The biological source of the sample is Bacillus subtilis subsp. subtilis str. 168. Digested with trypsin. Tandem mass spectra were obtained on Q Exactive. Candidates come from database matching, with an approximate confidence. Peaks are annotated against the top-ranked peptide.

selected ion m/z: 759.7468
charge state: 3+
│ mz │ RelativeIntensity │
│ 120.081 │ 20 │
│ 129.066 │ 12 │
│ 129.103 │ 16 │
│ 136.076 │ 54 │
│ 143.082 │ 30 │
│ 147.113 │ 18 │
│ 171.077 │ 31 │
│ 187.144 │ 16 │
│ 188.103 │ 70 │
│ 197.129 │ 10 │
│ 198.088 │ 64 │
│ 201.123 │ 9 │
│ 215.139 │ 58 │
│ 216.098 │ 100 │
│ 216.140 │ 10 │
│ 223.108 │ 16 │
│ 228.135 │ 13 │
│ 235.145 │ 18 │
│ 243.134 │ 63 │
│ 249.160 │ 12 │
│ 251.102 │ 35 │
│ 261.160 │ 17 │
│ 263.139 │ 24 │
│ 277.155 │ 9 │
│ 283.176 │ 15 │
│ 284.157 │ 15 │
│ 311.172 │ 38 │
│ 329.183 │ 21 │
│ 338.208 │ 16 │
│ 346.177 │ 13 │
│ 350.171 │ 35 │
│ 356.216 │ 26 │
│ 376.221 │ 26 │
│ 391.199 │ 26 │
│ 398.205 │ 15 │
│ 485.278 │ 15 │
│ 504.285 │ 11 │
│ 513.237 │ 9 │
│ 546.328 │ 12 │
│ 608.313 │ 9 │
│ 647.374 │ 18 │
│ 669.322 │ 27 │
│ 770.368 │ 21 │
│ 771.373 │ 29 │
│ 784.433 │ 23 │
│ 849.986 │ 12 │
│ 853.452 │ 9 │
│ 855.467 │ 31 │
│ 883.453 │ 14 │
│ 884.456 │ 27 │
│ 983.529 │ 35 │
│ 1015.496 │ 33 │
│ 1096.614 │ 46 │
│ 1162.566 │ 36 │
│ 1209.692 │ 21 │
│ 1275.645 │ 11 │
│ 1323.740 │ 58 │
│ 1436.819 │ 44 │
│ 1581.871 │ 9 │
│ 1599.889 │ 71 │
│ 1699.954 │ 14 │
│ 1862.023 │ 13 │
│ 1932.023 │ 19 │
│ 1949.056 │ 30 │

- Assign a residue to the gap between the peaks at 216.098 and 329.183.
  The two peaks differ by 113.085; this matches leucine or isoleucine (L/I), residue mass 113.084.

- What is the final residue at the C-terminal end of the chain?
  Lysine [K].

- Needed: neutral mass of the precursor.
  A neutral mass of 2276.219 Da follows from (m/z − 1.00728) × 3.

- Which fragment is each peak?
  147.113 → y1+ +K
376.221 → y3+ +TQ
546.328 → y5+ +GI
647.374 → y6+ +T
784.433 → y7+ +H
855.467 → y8+ +A
983.529 → y9+ +Q
1096.614 → y10+ +L
1209.692 → y11+ +L
1323.740 → y12+ +N
1436.819 → y13+ +L
1599.889 → y14+ +Y
849.986 → y15++ +V
1862.023 → y16+ +Y
1949.056 → y17+ +S
216.098 → b2+ +NT
329.183 → b3+ +I
129.103 → y1-H2O+
1581.871 → y14-H2O+
1932.023 → y17-NH3+
198.088 → b2-H2O+
311.172 → b3-H2O+
398.205 → b4-H2O+
188.103 → a2+
187.144 → internal TI-CO
197.129 → internal TI-H2O
201.123 → internal IS
215.139 → internal TI
223.108 → internal SY-CO
228.135 → internal LN
235.145 → internal YV-CO
249.160 → internal YL-CO
251.102 → internal SY
263.139 → internal YV
277.155 → internal YL
350.171 → internal SYV
391.199 → internal YLN
504.285 → internal YLNL
513.237 → internal SYVY
136.076 → immonium Y

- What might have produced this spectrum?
  NTISYVYLNLLQAHTGITQK (0.99)

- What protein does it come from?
  Oxygen-independent coproporphyrinogen-III oxidase-like protein HemZ (hemZ, Q796V8), residues 87 to 106.

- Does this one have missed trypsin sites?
  Missed cleavages: none.